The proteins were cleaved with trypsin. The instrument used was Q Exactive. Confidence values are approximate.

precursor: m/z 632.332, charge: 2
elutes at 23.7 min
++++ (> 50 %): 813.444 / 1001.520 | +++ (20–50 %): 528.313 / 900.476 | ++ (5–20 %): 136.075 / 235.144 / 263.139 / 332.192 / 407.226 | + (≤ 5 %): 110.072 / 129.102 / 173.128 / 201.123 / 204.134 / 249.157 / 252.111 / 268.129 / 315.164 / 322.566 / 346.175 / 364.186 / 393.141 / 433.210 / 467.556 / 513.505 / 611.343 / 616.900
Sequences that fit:
1) VYTSPSTPVQGK (0.99)
Modifications: none
Matched intensity: 93%
Backbone bonds with an ion: 6 of 11
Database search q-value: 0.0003
Precursor neutral mass: 1262.649 Da
Residues the ladder does not order: V1-Y2, P5-T7, P8-V9, G11-K12
Identified fragments: 129.102 is y1-18; 136.075 is imm(Y); 204.134 is y2; 235.144 is a2; 263.139 is b2; 315.164 is y3-17; 332.192 is y3; 346.175 is b3-18; 364.186 is b3; 407.226 is y8(2+); 433.210 is b4-18; 528.313 is y5; 813.444 is y8; 900.476 is y9; 1001.520 is y10